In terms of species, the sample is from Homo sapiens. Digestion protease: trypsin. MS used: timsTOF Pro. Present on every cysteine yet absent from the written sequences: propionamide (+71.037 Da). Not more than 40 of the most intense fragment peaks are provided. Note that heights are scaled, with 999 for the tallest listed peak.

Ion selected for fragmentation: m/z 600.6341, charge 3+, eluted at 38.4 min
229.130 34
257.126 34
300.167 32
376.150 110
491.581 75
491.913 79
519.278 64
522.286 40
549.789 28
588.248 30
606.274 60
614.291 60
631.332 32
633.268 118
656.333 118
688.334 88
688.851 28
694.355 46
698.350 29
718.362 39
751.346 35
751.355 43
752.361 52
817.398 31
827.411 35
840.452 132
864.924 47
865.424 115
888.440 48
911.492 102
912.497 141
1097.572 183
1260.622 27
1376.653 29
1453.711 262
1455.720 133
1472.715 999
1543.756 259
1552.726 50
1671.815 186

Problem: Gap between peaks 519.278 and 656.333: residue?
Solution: Observed difference: 137.055. Matching residue: histidine (H). Residue mass: 137.059.

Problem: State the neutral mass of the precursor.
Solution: A neutral mass of 1798.880 Da follows from (m/z − 1.00728) × 3.

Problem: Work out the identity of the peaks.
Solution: 519.278: y4 | 656.333: y5 +H | 840.452: y7 +LA | 911.492: y8 +A | 1097.572: y9 +W | 1260.622: y10 +Y | 688.334: y11^2+ +D | 1472.715: y12 +P | 1543.756: y13 +A | 1671.815: y15 +GA | 864.924: y16^2+ +G | 257.126: b4 | 827.411: y15-H2O^2+ | 229.130: a4 | 376.150: int. PDY | 633.268: int. PDYWA

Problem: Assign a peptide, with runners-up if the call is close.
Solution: AGGAAPDYWALAHKEDK
Probability correct: 0.99